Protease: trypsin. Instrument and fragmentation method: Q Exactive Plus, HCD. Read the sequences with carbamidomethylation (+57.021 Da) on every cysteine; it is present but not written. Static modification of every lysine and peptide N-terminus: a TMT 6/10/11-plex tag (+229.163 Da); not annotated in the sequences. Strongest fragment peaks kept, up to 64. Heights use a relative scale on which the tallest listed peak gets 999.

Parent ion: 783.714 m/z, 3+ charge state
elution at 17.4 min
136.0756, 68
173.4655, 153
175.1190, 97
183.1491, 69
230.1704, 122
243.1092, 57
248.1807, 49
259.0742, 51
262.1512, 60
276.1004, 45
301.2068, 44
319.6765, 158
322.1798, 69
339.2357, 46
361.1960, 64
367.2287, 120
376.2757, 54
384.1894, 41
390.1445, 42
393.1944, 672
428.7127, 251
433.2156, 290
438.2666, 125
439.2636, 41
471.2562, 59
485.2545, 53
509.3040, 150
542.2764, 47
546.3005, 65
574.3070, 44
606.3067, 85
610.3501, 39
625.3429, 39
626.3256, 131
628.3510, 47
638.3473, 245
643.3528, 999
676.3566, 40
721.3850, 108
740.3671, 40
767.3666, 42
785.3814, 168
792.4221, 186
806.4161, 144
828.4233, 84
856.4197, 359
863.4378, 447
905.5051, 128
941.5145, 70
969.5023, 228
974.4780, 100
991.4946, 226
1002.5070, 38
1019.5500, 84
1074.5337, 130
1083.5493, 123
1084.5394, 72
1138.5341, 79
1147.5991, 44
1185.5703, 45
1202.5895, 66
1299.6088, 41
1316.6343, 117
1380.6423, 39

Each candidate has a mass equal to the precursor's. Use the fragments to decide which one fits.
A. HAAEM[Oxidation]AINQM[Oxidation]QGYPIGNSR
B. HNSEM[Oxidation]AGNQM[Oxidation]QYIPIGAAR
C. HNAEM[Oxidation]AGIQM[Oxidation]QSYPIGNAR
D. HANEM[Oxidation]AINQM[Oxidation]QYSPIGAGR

A

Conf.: firm, 99%
Fragment matches: imm. Y at 136.0756, y1 at 175.1190, whole tag at 230.1704, internal NQ at 243.1092, y2 at 262.1512, internal QM[Oxidation] at 276.1004, b4^2+ at 319.6765, y6^2+ at 322.1798, a1 at 339.2357, b1 at 367.2287, b5-H2O^2+ at 384.1894, internal NQM[Oxidation] at 390.1445, b5^2+ at 393.1944, b6^2+ at 428.7127, y4 at 433.2156, b2 at 438.2666, b7^2+ at 485.2545, b3 at 509.3040, b8^2+ at 542.2764, y5 at 546.3005, b9^2+ at 606.3067, a4 at 610.3501, y6-H2O at 625.3429, y6-NH3 at 626.3256, b4 at 638.3473, y6 at 643.3528, b5-CH4SO at 721.3850, b5-H2O at 767.3666, b5 at 785.3814, b6-CH4SO at 792.4221, y7 at 806.4161, a6 at 828.4233, b6 at 856.4197, y8 at 863.4378, b7-CH4SO at 905.5051, a7 at 941.5145, b7 at 969.5023, y9-NH3 at 974.4780, y9 at 991.4946, b8-CH4SO at 1019.5500, y10-CH4SO at 1074.5337, b8 at 1083.5493, y10 at 1138.5341, b9-CH4SO at 1147.5991, y11-CH4SO at 1202.5895, y12-CH4SO at 1316.6343, y12 at 1380.6423